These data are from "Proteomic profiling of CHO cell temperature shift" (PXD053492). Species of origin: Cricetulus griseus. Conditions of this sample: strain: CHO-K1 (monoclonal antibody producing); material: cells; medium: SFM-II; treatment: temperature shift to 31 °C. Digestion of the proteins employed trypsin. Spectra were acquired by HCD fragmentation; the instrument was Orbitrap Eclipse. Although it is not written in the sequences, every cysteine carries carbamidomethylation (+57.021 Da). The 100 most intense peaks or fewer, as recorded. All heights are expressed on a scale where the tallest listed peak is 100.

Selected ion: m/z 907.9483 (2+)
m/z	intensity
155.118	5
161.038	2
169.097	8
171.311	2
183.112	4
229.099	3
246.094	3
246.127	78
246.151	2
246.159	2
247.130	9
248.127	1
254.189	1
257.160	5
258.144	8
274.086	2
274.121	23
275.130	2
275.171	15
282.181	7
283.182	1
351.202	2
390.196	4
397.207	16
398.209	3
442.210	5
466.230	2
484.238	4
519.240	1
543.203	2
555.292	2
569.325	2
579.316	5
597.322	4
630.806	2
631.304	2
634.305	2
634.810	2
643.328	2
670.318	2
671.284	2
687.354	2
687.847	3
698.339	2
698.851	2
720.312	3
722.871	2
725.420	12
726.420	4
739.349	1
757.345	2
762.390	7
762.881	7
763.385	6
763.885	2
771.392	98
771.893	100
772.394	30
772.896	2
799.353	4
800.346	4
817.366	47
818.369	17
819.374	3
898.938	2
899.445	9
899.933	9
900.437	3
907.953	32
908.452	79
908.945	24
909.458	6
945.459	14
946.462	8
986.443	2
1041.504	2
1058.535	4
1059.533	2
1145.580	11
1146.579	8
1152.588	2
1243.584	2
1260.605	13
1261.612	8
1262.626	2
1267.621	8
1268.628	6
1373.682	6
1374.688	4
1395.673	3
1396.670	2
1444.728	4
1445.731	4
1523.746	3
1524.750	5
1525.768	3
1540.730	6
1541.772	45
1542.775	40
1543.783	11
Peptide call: CIPALDSLKPSNEDQK, 0.99
PTMs: only the fixed ones; Chemical formula: C76H127N21O28S; Calculated mass: 1813.8880 Da; Error: -3.3 ppm; Share of listed intensity explained: 78%; Bonds covered: 12 of 15; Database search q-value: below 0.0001; Observed mass: 1813.882 Da
Fragment ions: 771.893 y14++ 13C; 771.392 y14++; 246.127 a2+; 817.366 y7+; 1541.772 y14+; 1542.775 y14+ 13C; 907.953 parent++; 772.394 y14++ 13C2; 274.121 b2+; 818.369 y7+ 13C; 397.207 int. PALD; 275.171 y2+; 945.459 y8+; 1260.605 y11+; 1145.580 y10+; 1543.783 y14+ 13C2; 899.445 parent-NH3++; 247.130 a2+ 13C; 1146.579 y10+ 13C; 169.097 int. PA; 258.144 y2-NH3+; 1261.612 y11+ 13C; 946.462 y8+ 13C; 282.181 int. IPA; 762.390 y14-H2O++; 762.881 y14-NH3++; 1373.682 y12+; 763.385 y14-NH3++ 13C; 1540.730 b14+; 1524.750 y14-NH3+; 442.210 b4+; 257.160 y2-H2O+; 390.196 y3+; 597.322 int. PALDSL; 1374.688 y12+ 13C; 1445.731 y13+ 13C; 1444.728 y13+; 799.353 y7-H2O+; 484.238 int. PALDS; 800.346 y7-NH3+; 1058.535 y9+; 1523.746 y14-H2O+; 819.374 y7+ 13C2; 398.209 int. PALD 13C; 720.312 y6+; 1243.584 y11-NH3+; 631.304 y11++ 13C; 543.203 int. PSNED; 772.896 y14++ 13C3; 722.871 y13++; 898.938 parent-H2O++; 555.292 b5+; 670.318 b6+; 1262.626 y11+ 13C2; 1059.533 y9+ 13C; 630.806 y11++; 757.345 b7+; 763.885 y14-NH3++ 13C2; 687.354 y12++; 1041.504 y9-NH3+; 519.240 y4+; 283.182 int. IPA 13C; 739.349 b7-H2O+